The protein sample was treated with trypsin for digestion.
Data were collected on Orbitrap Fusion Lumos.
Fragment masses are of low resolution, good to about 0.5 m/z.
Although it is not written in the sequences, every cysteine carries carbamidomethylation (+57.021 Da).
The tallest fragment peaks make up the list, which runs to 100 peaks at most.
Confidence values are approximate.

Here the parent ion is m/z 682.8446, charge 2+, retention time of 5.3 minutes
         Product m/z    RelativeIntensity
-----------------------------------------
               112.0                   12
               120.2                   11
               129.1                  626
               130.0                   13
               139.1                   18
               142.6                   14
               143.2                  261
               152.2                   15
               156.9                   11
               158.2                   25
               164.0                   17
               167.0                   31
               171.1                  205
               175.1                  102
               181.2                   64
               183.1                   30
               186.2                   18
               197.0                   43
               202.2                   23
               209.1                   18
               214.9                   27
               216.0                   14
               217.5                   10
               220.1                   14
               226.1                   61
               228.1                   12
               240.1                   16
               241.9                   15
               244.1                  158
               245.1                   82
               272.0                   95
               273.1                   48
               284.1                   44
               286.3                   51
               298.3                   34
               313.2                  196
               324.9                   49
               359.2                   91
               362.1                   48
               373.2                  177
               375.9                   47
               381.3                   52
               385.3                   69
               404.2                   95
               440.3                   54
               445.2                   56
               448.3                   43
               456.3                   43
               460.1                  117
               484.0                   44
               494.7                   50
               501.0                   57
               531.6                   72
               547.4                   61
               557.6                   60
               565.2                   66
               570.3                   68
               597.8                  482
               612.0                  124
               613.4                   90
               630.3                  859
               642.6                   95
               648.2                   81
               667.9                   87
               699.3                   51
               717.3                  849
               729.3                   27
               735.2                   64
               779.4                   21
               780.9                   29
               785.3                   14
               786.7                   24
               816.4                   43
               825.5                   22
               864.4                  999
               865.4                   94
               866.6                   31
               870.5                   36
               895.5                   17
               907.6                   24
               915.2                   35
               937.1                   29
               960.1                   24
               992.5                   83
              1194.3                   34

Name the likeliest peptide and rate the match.
AVSDKFSPEAASR
Certainty: 99%
Other candidates: -

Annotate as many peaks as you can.
175.1 [y(1)] | 404.2 [y(4)] | 630.3 [y(6)] | 717.3 [y(7)] | 864.4 [y(8)] | 992.5 [y(9)] | 597.8 [y(11)^2] | 171.1 [b(2)] | 373.2 [b(4)] | 648.2 [b(6)] | 244.1 [y(2)-H2O] | 613.4 [y(6)-NH3] | 699.3 [y(7)-H2O] | 240.1 [b(3)-H2O] | 143.2 [a(2)] | 359.2 [y(7)^2 or b(7)-H2O^2] | 865.4 [y(8) iso1]

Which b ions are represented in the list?
b2, b4 and b6.

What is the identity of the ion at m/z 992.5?
mz=992.5; ion=y(9); description=the last 9 residues (KFSPEAASR), charge 1+

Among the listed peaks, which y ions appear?
y1, y4, y6, y7, y8, y9 and y11.

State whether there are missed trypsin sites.
1 missed: after K5.